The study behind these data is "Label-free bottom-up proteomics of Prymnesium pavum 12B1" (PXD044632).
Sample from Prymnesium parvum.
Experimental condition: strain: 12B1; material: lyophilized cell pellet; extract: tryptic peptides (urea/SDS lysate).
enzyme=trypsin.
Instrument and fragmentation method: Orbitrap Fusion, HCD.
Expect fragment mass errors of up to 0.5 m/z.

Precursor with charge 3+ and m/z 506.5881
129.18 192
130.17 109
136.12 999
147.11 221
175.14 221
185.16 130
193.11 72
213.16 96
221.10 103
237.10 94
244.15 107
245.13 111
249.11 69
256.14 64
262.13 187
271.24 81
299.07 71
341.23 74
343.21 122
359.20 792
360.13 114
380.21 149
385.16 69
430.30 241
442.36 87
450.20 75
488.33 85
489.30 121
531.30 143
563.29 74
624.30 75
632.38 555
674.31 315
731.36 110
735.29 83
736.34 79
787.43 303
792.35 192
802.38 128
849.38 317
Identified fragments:
y1+ +K	147.11
y2+ +D	262.13
y3+ +P	359.20
y4+ +A	430.30
y5+ +T	531.30
y6+ +T	632.38
y7+ +V	731.36
b4+	489.30
b6+ +GQ	674.31
b7+ +L	787.43
y1-H2O+	129.18
y2-H2O+	244.15
y3-H2O+	341.23
b7-H2O++	385.16
a2+	237.10
y2-NH3+ or b4++	245.13
immonium Y	136.12
y3+ isotope	360.13
ID: YTSHGQLVTTAPDK (almost certain, 99%)
Mass error: -6.4 ppm; Intensity explained: 66%; Bonds covered: 9 of 13; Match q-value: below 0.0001; From protein: YncI copper-binding domain-containing protein (AB1Y20_005146, A0AB34J3F4); Precursor neutral mass: 1516.742 Da; Residues the ladder does not order: Y1-H4, G5-Q6